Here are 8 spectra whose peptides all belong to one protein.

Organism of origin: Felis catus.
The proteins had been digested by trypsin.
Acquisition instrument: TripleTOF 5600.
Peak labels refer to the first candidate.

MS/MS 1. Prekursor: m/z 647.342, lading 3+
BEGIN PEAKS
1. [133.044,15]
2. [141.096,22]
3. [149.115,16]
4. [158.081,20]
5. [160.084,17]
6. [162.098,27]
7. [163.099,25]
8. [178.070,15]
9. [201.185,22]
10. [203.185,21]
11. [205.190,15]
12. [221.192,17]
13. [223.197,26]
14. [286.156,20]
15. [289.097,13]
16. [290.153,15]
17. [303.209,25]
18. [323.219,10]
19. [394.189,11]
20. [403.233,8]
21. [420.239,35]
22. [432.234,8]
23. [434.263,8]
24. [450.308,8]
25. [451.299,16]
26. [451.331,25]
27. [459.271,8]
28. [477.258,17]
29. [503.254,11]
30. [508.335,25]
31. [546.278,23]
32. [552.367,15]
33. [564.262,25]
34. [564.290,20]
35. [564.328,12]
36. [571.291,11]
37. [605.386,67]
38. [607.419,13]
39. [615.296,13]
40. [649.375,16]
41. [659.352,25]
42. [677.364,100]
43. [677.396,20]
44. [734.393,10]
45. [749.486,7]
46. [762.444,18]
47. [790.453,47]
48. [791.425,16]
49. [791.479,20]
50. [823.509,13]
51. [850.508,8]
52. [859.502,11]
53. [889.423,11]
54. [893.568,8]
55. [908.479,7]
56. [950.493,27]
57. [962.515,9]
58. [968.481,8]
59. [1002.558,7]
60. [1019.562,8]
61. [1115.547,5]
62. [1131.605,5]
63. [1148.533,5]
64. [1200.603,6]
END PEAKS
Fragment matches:
- 508.335: y2
- 605.386: y3
- 420.239: b1
- 477.258: b2
- 564.290: b3
- 677.364: b4
- 790.453: b5
- 950.493: b6
- 546.278: b3-H2O
- 659.352: b4-H2O
- 649.375: a4
Suggested sequence: [iTRAQ8plex]-DGSLIC[Carbamidomethyl]QAGEPGK[iTRAQ8plex], very strong

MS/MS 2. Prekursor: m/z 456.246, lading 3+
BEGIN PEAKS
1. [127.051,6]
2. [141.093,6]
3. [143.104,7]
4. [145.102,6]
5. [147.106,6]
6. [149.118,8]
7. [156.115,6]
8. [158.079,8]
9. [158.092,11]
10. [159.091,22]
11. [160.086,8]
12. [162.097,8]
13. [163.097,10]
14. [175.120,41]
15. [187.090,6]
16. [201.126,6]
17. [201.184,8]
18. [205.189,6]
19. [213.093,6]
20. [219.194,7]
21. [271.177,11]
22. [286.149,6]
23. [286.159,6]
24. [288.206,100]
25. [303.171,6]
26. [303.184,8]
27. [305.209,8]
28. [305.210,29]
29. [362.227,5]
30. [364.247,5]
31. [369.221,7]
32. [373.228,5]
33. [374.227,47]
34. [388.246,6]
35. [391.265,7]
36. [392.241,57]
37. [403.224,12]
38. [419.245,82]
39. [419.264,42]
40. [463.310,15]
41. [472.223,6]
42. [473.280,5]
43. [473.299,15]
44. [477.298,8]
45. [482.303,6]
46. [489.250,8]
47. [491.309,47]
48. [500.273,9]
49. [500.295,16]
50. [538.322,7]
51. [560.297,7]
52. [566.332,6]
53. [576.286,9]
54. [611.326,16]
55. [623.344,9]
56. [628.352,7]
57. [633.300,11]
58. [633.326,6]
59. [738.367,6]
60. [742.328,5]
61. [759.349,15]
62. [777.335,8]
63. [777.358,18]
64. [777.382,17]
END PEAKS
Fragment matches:
- 175.120: y1
- 303.171: y2
- 489.250: y3
- 576.286: y4
- 633.300: y5
- 777.358: y7
- 392.241: b1
- 491.309: b2
- 158.092: y1-NH3
- 286.149: y2-NH3
- 472.223: y3-NH3
- 759.349: y7-H2O
- 473.299: b2-H2O
- 364.247: a1
- 463.310: a2
- 159.091: imm W
- 305.210: tag ion
Suggested sequence: [iTRAQ8plex]-SVVGSGSWQR, very strong

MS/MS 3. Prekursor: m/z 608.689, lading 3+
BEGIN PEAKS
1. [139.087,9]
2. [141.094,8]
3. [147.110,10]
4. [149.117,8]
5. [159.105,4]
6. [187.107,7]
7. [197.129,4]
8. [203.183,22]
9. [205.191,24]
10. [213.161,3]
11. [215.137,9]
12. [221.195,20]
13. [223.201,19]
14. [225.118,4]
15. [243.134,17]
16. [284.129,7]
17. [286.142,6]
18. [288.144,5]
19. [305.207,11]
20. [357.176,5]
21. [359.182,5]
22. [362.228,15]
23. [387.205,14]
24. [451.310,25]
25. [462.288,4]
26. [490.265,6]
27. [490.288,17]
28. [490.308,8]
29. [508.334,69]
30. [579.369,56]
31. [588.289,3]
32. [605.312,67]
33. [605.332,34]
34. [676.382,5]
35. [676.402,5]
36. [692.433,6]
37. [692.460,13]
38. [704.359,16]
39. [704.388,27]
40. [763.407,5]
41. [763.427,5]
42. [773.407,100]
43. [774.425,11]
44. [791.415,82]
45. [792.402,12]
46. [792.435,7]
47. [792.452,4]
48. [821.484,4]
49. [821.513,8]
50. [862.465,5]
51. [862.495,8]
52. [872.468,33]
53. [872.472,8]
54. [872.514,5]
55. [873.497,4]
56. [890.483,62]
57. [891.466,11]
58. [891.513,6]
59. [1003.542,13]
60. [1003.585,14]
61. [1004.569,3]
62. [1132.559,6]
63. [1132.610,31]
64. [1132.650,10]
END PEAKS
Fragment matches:
- 451.310: y1
- 508.334: y2
- 579.369: y3
- 692.460: y4
- 821.513: y5
- 362.228: b1
- 490.288: b2
- 605.312: b3
- 704.388: b4
- 791.415: b5
- 890.483: b6
- 1003.585: b7
- 1132.610: b8
- 588.289: b3-NH3
- 773.407: b5-H2O
- 872.472: b6-H2O
- 462.288: a2
- 187.107: internal VS
- 215.137: internal LE-CO
- 243.134: internal LE
Suggested sequence: [iTRAQ8plex]-GQDVSVLEIAGK[iTRAQ8plex], very strong

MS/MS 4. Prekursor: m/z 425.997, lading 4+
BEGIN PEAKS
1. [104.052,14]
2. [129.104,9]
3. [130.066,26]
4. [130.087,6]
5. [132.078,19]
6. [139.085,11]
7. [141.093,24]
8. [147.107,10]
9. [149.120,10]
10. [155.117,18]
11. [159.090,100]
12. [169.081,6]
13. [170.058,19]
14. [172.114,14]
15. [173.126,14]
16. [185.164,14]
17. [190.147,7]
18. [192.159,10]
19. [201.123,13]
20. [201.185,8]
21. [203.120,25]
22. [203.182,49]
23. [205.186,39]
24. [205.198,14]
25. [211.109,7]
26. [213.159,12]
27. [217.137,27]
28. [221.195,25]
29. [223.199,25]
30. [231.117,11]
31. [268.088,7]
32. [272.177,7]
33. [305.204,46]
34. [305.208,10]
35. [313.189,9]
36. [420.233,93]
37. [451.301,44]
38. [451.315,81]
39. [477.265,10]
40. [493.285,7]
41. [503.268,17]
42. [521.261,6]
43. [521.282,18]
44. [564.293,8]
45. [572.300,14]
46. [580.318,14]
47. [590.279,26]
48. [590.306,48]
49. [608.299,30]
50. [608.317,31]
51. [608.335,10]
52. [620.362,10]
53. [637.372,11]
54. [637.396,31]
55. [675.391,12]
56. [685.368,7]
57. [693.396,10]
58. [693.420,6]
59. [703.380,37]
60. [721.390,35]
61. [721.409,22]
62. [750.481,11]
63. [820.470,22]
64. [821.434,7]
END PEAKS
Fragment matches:
- 451.315: y1
- 637.396: y2
- 750.481: y3
- 420.233: b1
- 521.282: b2
- 608.317: b3
- 721.409: b4
- 820.470: b5
- 620.362: y2-NH3
- 503.268: b2-H2O
- 590.306: b3-H2O
- 703.380: b4-H2O
- 493.285: a2
- 580.318: a3
- 185.164: internal LV-CO
- 201.123: internal SL
- 203.120: internal VM-CO
- 213.159: internal LV
- 231.117: internal VM
- 104.052: imm M
- 159.090: imm W
Suggested sequence: [iTRAQ8plex]-DTSLVMLWK[iTRAQ8plex], very strong

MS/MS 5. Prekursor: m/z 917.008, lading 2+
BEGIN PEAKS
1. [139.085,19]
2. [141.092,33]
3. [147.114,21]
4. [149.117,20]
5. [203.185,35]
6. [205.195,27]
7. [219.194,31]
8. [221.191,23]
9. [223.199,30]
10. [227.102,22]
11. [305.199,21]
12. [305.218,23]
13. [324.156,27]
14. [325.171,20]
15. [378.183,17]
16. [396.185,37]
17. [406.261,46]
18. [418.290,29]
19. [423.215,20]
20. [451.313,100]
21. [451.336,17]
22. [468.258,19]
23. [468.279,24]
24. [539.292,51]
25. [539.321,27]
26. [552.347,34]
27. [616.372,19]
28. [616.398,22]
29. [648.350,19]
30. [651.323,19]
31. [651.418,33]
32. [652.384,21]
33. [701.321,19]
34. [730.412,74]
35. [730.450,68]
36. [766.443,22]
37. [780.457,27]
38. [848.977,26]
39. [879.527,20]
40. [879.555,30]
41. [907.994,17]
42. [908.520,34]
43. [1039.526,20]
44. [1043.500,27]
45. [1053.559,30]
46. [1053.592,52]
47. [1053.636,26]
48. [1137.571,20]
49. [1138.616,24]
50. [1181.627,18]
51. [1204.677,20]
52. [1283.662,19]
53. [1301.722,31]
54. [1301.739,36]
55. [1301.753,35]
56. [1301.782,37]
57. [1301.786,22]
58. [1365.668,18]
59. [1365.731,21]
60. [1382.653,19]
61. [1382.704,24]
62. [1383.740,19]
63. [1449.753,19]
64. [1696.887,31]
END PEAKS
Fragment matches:
- 451.313: y1
- 1053.559: y6
- 1181.627: y7
- 1365.731: y9
- 468.279: b1
- 539.321: b2
- 652.384: b3
- 780.457: b4
- 908.520: b5
- 1138.616: b7
- 1382.704: b9
- 1365.668: b9-NH3
- 907.994: parent-H2O++
Suggested sequence: [iTRAQ8plex]-YAIQQMVEDK[iTRAQ8plex], very strong

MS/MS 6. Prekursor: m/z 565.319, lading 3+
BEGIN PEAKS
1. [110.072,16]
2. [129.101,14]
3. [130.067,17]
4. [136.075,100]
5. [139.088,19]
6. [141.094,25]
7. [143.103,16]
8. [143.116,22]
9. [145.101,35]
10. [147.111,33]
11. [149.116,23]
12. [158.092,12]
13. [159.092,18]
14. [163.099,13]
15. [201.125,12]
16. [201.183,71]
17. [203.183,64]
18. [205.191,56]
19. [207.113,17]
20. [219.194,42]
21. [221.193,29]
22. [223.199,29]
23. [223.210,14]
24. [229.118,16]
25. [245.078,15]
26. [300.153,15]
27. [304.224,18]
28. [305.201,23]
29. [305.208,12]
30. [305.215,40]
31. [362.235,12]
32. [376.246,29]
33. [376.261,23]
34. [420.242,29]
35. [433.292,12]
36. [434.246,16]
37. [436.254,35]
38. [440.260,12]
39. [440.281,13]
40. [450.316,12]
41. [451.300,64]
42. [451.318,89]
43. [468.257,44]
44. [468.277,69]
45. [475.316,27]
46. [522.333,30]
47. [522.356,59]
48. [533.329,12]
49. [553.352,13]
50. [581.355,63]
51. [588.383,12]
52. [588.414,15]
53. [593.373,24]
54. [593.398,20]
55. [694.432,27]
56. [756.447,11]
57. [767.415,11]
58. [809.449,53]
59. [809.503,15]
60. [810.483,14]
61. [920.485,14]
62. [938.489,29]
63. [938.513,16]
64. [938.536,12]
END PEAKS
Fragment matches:
- 451.318: y1
- 522.356: y2
- 593.398: y3
- 756.447: y4
- 468.277: b1
- 581.355: b2
- 694.432: b3
- 938.513: b5
- 434.246: y5-H2O++
- 920.485: b5-H2O
- 440.281: a1
- 136.075: imm Y
- 305.215: tag ion
Suggested sequence: [iTRAQ8plex]-YLLDEYAAK[iTRAQ8plex], very strong

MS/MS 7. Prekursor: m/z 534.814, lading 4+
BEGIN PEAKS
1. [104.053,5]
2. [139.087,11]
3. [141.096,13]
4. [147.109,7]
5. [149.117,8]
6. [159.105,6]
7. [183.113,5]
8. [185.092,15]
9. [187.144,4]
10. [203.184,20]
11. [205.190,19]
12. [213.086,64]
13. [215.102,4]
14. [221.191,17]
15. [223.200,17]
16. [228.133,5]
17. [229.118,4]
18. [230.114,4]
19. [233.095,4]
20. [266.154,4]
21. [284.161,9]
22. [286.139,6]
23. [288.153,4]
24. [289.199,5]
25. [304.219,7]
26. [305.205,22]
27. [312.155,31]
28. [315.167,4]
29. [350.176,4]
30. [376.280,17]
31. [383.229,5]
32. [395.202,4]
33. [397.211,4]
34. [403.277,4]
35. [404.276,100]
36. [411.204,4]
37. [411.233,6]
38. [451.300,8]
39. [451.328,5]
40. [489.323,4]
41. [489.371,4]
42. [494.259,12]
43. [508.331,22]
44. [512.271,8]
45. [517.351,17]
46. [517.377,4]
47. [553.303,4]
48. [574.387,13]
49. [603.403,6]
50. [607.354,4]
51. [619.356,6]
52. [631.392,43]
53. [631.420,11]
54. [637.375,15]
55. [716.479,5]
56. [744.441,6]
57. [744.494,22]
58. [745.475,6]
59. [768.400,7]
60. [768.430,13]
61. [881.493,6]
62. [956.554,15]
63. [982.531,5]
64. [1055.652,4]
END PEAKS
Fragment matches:
- 508.331: y2
- 637.375: y3
- 768.430: y4
- 881.493: y5
- 982.531: y6
- 404.276: b1
- 574.387: b3
- 631.420: b4
- 744.494: b5
- 956.554: b7
- 1055.652: b8
- 376.280: a1
- 489.371: a2
- 228.133: internal IGG
- 312.155: internal PDV
- 512.271: internal PDVVT
- 104.053: imm M
Suggested sequence: [iTRAQ8plex]-VIGGLPDVVTIMEGK[iTRAQ8plex], very strong

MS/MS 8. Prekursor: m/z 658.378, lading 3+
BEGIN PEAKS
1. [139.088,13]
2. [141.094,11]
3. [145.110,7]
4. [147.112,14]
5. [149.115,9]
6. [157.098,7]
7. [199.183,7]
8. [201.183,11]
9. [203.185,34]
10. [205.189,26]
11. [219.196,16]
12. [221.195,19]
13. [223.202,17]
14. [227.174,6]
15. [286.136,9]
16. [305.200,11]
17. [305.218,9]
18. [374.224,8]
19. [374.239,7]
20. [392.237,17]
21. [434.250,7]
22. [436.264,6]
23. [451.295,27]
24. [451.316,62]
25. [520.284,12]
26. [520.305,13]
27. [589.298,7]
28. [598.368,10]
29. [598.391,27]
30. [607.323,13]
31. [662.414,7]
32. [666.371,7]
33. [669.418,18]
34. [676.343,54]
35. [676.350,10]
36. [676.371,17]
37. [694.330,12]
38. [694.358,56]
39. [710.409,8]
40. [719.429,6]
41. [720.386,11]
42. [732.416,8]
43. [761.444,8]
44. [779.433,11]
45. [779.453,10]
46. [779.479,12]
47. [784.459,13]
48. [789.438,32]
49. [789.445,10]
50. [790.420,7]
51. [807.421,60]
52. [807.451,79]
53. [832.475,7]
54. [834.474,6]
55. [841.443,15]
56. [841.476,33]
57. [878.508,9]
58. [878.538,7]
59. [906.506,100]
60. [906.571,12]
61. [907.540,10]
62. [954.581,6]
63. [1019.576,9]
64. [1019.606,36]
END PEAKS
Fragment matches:
- 451.316: y1
- 598.391: y2
- 669.418: y3
- 784.459: y4
- 841.476: y5
- 392.237: b1
- 520.305: b2
- 607.323: b3
- 694.358: b4
- 807.451: b5
- 906.506: b6
- 1019.606: b7
- 676.350: b4-H2O
- 789.438: b5-H2O
- 790.420: b5-NH3
- 666.371: a4
- 779.453: a5
- 227.174: internal LI
Suggested sequence: [iTRAQ8plex]-SQSSLVLIGDAFK[iTRAQ8plex], strong

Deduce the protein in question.
Myomesin 2 (MYOM2, A0ABI7VVK2).